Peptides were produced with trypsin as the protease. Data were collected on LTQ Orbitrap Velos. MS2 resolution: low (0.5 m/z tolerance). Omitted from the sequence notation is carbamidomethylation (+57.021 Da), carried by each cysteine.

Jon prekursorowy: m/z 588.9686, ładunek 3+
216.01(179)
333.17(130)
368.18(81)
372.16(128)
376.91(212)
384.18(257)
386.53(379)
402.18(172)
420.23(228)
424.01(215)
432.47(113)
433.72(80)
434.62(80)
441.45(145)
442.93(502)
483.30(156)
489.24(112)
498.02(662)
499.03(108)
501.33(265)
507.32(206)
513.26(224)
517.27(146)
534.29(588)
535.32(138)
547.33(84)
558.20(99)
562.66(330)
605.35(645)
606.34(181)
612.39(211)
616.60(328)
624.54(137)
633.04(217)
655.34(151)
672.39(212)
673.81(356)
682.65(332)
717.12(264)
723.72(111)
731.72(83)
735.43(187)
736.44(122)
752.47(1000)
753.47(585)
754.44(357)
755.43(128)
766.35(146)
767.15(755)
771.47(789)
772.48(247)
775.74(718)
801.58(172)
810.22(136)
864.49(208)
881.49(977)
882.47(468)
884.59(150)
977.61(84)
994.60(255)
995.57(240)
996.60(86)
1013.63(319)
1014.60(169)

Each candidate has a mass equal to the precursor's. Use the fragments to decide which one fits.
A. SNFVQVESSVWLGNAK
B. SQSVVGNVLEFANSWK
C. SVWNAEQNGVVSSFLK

Candidate B. Matched b and y fragment ions: 0 for A, 23 for B and 1 for C.

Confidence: 0.99
Interpreted peaks:
y2: 333.17
y6²⁺: 376.91
b8²⁺: 386.53
b4: 402.18
y3: 420.23
y7²⁺: 441.45
b9²⁺: 442.93
b5-H2O: 483.30
y8²⁺: 498.02
b5: 501.33
b10²⁺: 507.32
y4-NH3: 517.27
y4: 534.29
y4 13C: 535.32
y9²⁺: 547.33
y5: 605.35
y5 13C: 606.34
b12²⁺: 616.60
y11²⁺: 633.04
b7-NH3: 655.34
b7: 672.39
b13²⁺: 673.81
y12²⁺: 682.65
b14²⁺: 717.12
y6-NH3: 735.43
y6: 752.47
y6 13C: 753.47
b8: 771.47
b8 13C: 772.48
y14²⁺: 775.74
b15²⁺: 810.22
y7-NH3: 864.49
y7: 881.49
y7 13C: 882.47
b9: 884.59
y8: 994.60
b10: 1013.63
b10 13C: 1014.60